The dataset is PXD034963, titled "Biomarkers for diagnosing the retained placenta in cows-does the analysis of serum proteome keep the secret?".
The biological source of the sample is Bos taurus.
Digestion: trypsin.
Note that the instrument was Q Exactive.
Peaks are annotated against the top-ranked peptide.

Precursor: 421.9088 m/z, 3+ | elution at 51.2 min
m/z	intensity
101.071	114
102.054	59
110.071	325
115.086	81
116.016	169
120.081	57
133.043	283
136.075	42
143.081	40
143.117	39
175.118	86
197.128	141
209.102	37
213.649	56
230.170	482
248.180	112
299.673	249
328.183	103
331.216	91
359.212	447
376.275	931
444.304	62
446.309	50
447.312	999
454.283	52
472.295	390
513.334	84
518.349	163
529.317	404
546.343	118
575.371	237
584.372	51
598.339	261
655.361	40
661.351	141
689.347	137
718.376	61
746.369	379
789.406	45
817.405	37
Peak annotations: 102.054 is Imm-E; 115.086 is internal AA-CO; 133.043 is Imm-C(cam); 143.081 is internal AA; 230.170 is tag ion; 331.216 is a1; 359.212 is b1; 376.275 is y1; 444.304 is a2; 447.312 is y2; 454.283 is b2-H2O; 472.295 is b2; 518.349 is y3; 529.317 is b3; 575.371 is y4; 661.351 is a4; 689.347 is b4; 718.376 is y5-NH3; 746.369 is b5; 789.406 is a6; 817.405 is b6
Call: (+229.16)-ELGC(+57.02)GAAK(+229.16)
Probability correct: 0.99
Alternatives: none close
Modified residues: a TMT 6/10/11-plex tag on the N-terminus, carbamidomethylation on C4 and a TMT 6/10/11-plex tag on K8
Elemental formula: C48[13C]8H96N12[15N]2O16S
Calculated monoisotopic mass: 1262.7059 Da
Precursor error: -1.0 ppm
Explained intensity: 72%
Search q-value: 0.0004
Order not fixed by the main ion series: none